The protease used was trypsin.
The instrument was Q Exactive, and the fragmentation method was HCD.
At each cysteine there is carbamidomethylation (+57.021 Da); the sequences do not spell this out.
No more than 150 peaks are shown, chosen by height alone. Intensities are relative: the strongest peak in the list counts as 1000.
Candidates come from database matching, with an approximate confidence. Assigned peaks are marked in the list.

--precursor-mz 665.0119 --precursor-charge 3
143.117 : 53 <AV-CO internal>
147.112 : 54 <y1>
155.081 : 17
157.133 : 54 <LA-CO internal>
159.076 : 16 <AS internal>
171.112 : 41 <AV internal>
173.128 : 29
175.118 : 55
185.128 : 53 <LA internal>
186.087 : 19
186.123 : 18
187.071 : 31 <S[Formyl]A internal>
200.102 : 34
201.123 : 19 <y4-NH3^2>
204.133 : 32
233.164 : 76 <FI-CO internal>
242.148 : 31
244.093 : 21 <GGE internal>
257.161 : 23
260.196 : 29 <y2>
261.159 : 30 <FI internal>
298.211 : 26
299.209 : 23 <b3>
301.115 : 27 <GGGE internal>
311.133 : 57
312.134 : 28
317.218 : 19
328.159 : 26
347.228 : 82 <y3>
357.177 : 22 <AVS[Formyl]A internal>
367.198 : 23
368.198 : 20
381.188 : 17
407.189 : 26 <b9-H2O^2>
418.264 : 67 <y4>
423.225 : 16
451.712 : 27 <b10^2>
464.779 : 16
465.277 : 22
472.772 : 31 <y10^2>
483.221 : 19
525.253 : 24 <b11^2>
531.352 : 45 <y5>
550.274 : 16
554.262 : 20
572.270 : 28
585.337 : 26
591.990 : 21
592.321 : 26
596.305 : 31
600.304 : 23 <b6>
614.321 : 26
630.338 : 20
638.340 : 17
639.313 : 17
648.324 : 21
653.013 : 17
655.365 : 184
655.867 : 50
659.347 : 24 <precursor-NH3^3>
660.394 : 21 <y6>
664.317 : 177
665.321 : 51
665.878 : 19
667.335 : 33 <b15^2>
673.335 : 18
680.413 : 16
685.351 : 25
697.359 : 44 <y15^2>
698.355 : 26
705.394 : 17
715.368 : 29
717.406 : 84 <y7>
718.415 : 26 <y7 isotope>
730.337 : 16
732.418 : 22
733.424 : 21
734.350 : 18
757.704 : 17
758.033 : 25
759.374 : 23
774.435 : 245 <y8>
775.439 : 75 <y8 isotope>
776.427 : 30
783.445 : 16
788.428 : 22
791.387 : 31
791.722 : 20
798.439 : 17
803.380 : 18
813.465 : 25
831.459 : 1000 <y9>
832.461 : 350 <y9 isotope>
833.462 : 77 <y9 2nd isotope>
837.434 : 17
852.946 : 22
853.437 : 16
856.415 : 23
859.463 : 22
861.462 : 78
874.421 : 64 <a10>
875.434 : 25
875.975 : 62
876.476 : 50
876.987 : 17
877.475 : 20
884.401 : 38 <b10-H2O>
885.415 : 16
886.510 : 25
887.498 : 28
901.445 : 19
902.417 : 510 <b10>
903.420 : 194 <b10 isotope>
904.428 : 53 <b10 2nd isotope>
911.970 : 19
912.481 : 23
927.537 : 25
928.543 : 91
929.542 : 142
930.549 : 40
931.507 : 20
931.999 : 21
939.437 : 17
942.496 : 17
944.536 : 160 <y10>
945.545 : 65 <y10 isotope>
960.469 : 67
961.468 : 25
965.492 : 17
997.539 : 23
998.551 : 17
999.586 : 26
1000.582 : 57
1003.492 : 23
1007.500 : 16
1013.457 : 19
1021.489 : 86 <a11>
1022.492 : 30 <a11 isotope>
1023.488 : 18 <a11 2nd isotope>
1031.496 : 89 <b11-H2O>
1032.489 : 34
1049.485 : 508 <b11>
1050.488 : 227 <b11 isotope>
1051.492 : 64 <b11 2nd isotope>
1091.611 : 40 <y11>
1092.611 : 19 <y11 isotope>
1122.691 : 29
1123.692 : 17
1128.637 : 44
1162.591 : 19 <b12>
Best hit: KAVS[Formyl]ADSSGAFIGGGELASLK (prob. 55%); else KAVSADS[Formyl]SGAFIGGGELASLK (prob. 10%); else KAVSADSS[Formyl]GAFIGGGELASLK (prob. 10%); else K[Formyl]AVSADSSGAFIGGGELASLK (prob. 5%)
The fragments leave the site open.
Measured neutral mass: 1992.014 Da